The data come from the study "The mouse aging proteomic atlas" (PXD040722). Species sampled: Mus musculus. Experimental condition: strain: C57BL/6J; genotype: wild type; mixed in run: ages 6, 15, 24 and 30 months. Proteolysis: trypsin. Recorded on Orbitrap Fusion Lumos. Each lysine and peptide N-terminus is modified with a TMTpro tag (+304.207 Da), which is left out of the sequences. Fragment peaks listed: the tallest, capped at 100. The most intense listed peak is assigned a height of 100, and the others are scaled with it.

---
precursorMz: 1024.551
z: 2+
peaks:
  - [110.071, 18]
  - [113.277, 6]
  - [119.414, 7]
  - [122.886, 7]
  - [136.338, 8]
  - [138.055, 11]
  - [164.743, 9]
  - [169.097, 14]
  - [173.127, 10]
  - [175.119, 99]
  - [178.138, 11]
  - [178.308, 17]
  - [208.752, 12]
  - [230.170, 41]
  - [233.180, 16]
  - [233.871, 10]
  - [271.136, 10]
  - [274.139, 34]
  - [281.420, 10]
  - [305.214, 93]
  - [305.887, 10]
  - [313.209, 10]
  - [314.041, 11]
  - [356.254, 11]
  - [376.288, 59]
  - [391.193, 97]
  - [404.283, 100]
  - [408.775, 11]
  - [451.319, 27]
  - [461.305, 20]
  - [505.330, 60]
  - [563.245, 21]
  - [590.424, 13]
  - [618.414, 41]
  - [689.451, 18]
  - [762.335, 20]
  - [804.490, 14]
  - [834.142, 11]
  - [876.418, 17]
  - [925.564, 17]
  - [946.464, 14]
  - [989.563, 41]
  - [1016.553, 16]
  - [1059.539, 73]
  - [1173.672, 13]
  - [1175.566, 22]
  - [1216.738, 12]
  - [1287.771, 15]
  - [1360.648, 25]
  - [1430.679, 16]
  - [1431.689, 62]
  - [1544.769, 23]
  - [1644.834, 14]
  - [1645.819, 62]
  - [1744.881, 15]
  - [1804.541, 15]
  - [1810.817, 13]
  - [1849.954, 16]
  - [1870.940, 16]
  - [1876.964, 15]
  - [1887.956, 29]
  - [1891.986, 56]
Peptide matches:
1) VTIANADLALAQGDTDR [near certain]
Modified residues: only the fixed ones; Formula: C80[13C]7H147N23[15N]2O31; Calculated mass: 2047.0870 Da; Explained intensity: 49%; Taxon: Mus musculus; Neutral mass: 2047.087 Da
Peaks accounted for: 404.28: b1+; 175.12: y1+; 391.19: y3+; 305.21: tag ion; 1059.54: y10+; 505.33: b2+; 376.29: a1+; 989.56: b7+; 618.41: b3+; 563.25: y5+; 762.34: y7+; 689.45: b4+; 1430.68: y14+; 1644.83: y16+; 946.46: y9+; 590.42: a3+; 1173.67: b9+